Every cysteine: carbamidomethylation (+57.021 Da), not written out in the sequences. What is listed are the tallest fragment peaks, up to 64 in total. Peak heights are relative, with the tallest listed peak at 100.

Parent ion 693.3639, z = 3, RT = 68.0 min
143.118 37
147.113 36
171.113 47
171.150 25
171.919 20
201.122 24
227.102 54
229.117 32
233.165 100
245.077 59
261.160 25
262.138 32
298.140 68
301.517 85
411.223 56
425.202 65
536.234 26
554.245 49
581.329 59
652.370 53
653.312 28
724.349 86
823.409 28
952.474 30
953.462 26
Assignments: 147.113 (y1), 262.138 (y2), 425.202 (y3), 554.245 (y4), 653.312 (y5), 724.349 (y6), 823.409 (y7), 952.474 (y8), 261.160 (b2), 536.234 (y4-H2O), 233.165 (a2), 143.118 (internal VA-CO), 171.113 (internal VA), 201.122 (internal EV-CO), 227.102 (internal PE), 229.117 (internal EV), 245.077 (internal DE), 298.140 (internal PEA), 411.223 (internal IPEA), 581.329 (internal PEALVA)
Hits:
1. FIPEALVAAVDEVAVEYDK - firm
Modifications: none
Calculated monoisotopic mass: 2077.0619 Da
Error: +3.8 ppm
Matched intensity: 82%
Bond coverage: 9 of 18
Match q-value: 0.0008
Taxon: Streptomyces peucetius

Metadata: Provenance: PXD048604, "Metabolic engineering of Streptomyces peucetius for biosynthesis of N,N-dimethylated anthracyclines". Sample species: Streptomyces peucetius subsp. caesius. Enzyme used for proteolysis: trypsin. Instrument used: Q Exactive HF. Fragmentation used: HCD.